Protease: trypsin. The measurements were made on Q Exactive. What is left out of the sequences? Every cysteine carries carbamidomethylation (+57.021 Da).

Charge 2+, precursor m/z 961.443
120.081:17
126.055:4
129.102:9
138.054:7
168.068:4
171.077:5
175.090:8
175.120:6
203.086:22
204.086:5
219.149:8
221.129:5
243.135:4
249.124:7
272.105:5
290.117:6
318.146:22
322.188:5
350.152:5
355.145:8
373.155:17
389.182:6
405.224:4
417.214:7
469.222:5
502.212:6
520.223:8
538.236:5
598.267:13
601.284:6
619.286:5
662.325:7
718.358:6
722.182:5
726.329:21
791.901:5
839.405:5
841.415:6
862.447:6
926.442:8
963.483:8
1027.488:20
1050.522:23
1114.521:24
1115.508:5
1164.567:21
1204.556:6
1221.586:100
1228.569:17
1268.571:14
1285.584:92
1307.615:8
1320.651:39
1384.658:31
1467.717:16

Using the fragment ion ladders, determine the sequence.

A precursor at m/z 961.443 with charge 2+ means a neutral mass of 1920.871 Da.

Take water plus a proton (19.018) as the start and read the y series from the C-terminus:
y1 175.120: +156.102 = R
y2 322.188: +147.068 = F
y3 469.222: +147.034 = M(+15.99)
y4 598.267: +129.045 = E
y5 726.329: +128.062 = Q
y6 839.405: +113.076 = L/I
y7 926.442: +87.037 = S
y8 1027.488: +101.046 = T
y9 1114.521: +87.033 = S
y10 1228.569: +114.048 = N
y11 1285.584: +57.015 = G
y12 1384.658: +99.074 = V
MH+ minus the last y ion: 537.22 = a gap (residues unknown)

b series from the N-terminal end, starting value H+ (1.007):
b2 203.086: +202.079 = maybe A + M, or D + S, or T + T; order not shown
b3 290.117: +87.031 = S
b5 538.236: +248.119 = maybe F + T; order not shown

What the steps support is [202.079 Da]S[248.119 Da]VGNSTSLQEM[Oxidation]FR; they leave the rest open. L = Leu or Ile.

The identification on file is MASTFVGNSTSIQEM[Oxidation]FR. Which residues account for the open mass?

MA weighs 202.078, for the gap of 202.079.
TF weighs 248.116, for the gap of 248.119.
Peptide mass: 1920.871 Da (calculated).

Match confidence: almost certain
Matched peaks:
120.08	imm. F
175.09	a2+
175.12	y1+
203.09	b2+
204.09	b2+ isotope
221.13	int. TF-CO
249.12	int. TF
272.11	b3-H2O+
290.12	b3+
322.19	y2+
373.16	b4-H2O+
405.22	y3-CH4SO+
469.22	y3+
520.22	b5-H2O+
538.24	b5+
598.27	y4+
619.29	b6-H2O+
662.33	y5-CH4SO+
726.33	y5+
839.41	y6+
862.45	y7-CH4SO+
926.44	y7+
1027.49	y8+
1050.52	y9-CH4SO+
1114.52	y9+
1164.57	y10-CH4SO+
1221.59	y11-CH4SO+
1228.57	y10+
1268.57	y11-NH3+
1285.58	y11+
1320.65	y12-CH4SO+
1384.66	y12+
1467.72	y13-CH4SO+